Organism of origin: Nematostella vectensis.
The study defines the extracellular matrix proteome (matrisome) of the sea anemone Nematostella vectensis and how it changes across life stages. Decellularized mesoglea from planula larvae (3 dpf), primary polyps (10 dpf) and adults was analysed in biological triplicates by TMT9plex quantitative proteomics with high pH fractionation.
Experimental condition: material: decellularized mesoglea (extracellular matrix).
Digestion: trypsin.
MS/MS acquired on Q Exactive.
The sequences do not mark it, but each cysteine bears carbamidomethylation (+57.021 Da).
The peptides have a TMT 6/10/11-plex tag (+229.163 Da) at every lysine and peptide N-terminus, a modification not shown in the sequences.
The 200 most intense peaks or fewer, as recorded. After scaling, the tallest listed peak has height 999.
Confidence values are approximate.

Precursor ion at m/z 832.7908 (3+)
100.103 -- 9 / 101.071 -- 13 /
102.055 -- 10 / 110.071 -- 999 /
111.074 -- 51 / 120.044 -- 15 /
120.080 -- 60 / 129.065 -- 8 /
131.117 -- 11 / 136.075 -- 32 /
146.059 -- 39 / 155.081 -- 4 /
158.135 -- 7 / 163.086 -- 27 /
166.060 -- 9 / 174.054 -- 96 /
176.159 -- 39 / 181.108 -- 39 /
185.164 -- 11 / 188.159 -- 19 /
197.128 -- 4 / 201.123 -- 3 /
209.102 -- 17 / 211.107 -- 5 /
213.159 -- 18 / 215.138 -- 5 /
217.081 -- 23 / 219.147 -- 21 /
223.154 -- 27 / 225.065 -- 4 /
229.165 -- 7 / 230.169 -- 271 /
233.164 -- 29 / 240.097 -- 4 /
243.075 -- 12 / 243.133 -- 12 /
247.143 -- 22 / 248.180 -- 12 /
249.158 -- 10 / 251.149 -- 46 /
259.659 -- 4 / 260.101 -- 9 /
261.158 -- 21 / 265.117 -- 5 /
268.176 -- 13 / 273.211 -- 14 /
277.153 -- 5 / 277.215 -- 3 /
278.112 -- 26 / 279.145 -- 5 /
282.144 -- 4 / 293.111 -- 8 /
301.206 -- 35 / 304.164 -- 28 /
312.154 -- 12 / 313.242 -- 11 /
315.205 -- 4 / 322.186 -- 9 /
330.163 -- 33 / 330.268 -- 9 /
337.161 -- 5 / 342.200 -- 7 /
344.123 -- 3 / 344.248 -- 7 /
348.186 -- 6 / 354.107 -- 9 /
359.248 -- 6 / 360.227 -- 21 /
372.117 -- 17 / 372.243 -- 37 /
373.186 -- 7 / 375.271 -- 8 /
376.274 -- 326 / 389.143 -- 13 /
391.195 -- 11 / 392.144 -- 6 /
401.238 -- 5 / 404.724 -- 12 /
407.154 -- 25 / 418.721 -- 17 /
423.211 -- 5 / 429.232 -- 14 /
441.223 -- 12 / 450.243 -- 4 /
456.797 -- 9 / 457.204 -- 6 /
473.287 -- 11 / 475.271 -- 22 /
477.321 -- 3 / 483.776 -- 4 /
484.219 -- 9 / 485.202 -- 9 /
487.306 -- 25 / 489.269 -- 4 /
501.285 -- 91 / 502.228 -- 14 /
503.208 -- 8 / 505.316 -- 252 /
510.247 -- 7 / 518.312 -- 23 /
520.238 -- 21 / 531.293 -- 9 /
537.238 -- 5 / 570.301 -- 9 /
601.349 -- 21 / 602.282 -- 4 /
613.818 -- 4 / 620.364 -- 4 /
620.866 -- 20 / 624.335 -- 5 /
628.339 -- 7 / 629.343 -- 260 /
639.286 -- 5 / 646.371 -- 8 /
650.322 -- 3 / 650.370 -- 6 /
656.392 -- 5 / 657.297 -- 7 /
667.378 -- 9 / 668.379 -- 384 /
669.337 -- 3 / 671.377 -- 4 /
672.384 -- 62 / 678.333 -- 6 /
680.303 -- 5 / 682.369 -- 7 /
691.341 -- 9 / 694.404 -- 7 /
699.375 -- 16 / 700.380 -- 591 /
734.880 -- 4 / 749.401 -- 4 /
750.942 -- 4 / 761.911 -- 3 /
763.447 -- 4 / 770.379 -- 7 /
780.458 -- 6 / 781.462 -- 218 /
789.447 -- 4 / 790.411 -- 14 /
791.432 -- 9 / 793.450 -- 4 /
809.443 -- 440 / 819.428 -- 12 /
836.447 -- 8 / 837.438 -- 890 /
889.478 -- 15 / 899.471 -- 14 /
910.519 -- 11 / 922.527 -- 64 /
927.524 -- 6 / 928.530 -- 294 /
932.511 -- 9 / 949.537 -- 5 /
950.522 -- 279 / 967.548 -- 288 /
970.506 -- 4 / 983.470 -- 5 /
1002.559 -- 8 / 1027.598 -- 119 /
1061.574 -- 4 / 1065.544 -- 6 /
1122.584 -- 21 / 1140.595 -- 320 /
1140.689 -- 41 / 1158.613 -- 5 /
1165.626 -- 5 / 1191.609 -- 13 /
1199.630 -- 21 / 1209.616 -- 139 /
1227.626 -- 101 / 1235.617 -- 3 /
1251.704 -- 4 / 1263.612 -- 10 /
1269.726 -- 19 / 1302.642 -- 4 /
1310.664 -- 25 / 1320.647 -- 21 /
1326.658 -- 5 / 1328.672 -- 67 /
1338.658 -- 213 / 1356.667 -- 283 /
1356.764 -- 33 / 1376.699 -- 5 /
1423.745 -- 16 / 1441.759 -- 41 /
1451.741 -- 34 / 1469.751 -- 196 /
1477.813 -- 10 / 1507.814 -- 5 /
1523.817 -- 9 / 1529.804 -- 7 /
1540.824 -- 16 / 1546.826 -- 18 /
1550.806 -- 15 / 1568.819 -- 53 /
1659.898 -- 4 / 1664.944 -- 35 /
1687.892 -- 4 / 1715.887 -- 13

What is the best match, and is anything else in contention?
AAEQAHLW(+3.99)SELVFLYEK - 90%

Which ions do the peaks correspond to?
imm Q at 101.07, imm E at 102.06, imm H at 110.07, imm H+i at 111.07, imm F at 120.08, imm Y at 136.08, internal-AH-CO at 181.11, internal-LV-CO at 185.16, internal-AH at 209.10, internal-LV at 213.16, internal-EL-CO at 215.14, internal-SE at 217.08, internal-VF-CO at 219.15, internal-HL-CO at 223.15, tag ion at 230.17, internal-FL-CO at 233.16, internal-EL at 243.13, internal-VF at 247.14, internal-LY-CO at 249.16, internal-HL at 251.15, internal-W(+3.99)S-H2O at 260.10, internal-FL at 261.16, internal-YE-CO at 265.12, a1 at 273.21, internal-LY at 277.15, internal-W(+3.99)S at 278.11, internal-YE at 293.11, b1 at 301.21, internal-LW(+3.99) at 304.16, internal-SEL-H2O at 312.15, internal-AHL at 322.19, internal-SEL at 330.16, internal-QAH at 337.16, internal-ELV at 342.20, a2 at 344.25, y1-NH3 at 359.25, internal-LVF at 360.23, b2 at 372.24, internal-LW(+3.99)S-H2O at 373.19, y1 at 376.27, internal-W(+3.99)SE-H2O at 389.14, internal-LW(+3.99)S at 391.20, internal-W(+3.99)SE at 407.15, internal-SELV at 429.23, internal-HLW(+3.99) at 441.22, internal-QAHL at 450.24, a3 at 473.29, y2-H2O at 487.31, internal-ELVF at 489.27, b3 at 501.29, y2 at 505.32, internal-LW(+3.99)SE at 520.24, a4 at 601.35, b4 at 629.34, y3-H2O at 650.37, y3 at 668.38, a5 at 672.38, b5-H2O at 682.37, b5 at 700.38, y4-H2O at 763.45, y4 at 781.46, a6 at 809.44, b6-H2O at 819.43, b6 at 837.44, y5-H2O at 910.52, a7 at 922.53, y5 at 928.53, b7-H2O at 932.51, b7 at 950.52, y6 at 1027.60, b8-H2O at 1122.58, b8 at 1140.60, y7 at 1140.69, a9 at 1199.63, b9-H2O at 1209.62, b9 at 1227.63, y8-H2O at 1251.70, y8 at 1269.73, a10 at 1328.67, b10-H2O at 1338.66, b10 at 1356.67, y9 at 1356.76, a11 at 1441.76, b11-H2O at 1451.74, b11 at 1469.75, y10-NH3 at 1529.80, a12 at 1540.82, y10 at 1546.83, b12-H2O at 1550.81, b12 at 1568.82, y11 at 1659.90, a13 at 1687.89, b13 at 1715.89

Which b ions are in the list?
b1, b2, b3, b4, b5, b6, b7, b8, b9, b10, b11, b12 and b13.

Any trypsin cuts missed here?
Missed sites: 0.

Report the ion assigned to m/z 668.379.
m/z 668.379, ion y3, the last 3 residues (YEK), charge 1+.

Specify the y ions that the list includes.
y1, y2, y3, y4, y5, y6, y7, y8, y9, y10 and y11.